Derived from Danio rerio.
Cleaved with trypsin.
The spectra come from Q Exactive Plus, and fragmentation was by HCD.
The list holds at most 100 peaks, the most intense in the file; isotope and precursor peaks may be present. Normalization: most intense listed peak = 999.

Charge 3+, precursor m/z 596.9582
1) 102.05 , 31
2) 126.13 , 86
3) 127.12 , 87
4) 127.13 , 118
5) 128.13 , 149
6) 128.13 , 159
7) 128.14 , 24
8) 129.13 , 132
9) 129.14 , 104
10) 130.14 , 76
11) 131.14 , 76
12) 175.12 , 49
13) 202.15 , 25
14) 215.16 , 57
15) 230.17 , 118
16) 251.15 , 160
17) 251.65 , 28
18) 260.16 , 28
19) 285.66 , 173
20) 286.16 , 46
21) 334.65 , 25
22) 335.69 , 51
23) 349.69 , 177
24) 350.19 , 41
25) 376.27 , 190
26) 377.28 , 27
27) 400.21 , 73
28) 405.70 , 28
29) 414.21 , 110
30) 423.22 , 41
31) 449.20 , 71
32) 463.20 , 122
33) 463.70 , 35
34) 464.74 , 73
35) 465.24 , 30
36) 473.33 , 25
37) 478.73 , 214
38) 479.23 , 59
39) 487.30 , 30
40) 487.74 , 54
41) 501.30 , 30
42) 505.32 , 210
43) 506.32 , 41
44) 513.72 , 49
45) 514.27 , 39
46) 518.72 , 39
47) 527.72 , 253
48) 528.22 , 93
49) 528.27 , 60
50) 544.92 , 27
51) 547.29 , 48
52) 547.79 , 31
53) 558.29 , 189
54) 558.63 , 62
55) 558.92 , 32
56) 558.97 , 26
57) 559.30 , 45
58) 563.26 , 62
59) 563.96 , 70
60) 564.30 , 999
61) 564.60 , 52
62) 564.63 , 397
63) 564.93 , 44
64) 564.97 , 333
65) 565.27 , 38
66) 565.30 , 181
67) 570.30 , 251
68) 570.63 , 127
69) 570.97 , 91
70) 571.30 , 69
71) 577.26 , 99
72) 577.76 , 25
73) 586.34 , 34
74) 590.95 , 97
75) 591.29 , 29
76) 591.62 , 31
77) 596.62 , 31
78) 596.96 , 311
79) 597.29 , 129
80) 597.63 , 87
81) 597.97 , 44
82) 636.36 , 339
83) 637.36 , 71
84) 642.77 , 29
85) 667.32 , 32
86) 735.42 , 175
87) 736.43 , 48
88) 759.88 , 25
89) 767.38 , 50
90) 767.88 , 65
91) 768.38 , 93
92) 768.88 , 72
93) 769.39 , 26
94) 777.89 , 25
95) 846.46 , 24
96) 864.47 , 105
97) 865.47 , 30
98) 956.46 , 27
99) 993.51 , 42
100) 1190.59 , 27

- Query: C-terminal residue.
  Lysine, K.

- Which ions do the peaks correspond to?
  376.27 is y1 +K(+229.16), 505.32 is y2 +E, 636.36 is y3 +M, 735.42 is y4 +V, 864.47 is y5 +E, 993.51 is y6 +E, 501.30 is b2 +(+229.16)-RD, 251.15 is b2^2, 334.65 is b3^2 +S(+79.97), 463.20 is b5^2 +QE, 527.72 is b6^2 +E, 577.26 is b7^2 +V, 642.77 is b8^2 +M, 487.30 is y2-18, 846.46 is y5-18, 1190.59 is y8-98, 285.66 is b3-98^2, 349.69 is b4-98^2, 414.21 is b5-98^2, 956.46 is b6-98, 478.73 is b6-98^2, 518.72 is b6-18^2, 528.27 is b7-98^2, 564.30 is parent-98^3, 590.95 is parent-18^3, 596.96 is parent^3, 102.05 is immonium E, 230.17 is cleaved tag, 126.13 is tag reporter, 127.12 is tag reporter, 127.13 is tag reporter, 128.13 is tag reporter, 128.13 is tag reporter, 128.14 is tag reporter, 129.13 is tag reporter, 129.14 is tag reporter, 130.14 is tag reporter, 131.14 is tag reporter, 251.65 is b2^2 isotope, 286.16 is b3-98^2 isotope, 350.19 is b4-98^2 isotope, 377.28 is y1 isotope, 463.70 is b5^2 isotope, 479.23 is b6-98^2 isotope, 506.32 is y2 isotope, 528.22 is b6^2 isotope, 564.63 is parent-98^3 isotope, 564.97 is parent-98^3 2nd isotope, 565.30 is parent-98^3 3rd isotope, 577.76 is b7^2 isotope, 591.29 is parent-18^3 isotope, 591.62 is parent-18^3 2nd isotope, 597.29 is parent^3 isotope, 597.63 is parent^3 2nd isotope, 597.97 is parent^3 3rd isotope, 637.36 is y3 isotope, 736.43 is y4 isotope, 865.47 is y5 isotope

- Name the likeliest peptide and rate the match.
  (+229.16)-RDS(+79.97)QEEVMEK(+229.16)
Assignment confidence: firm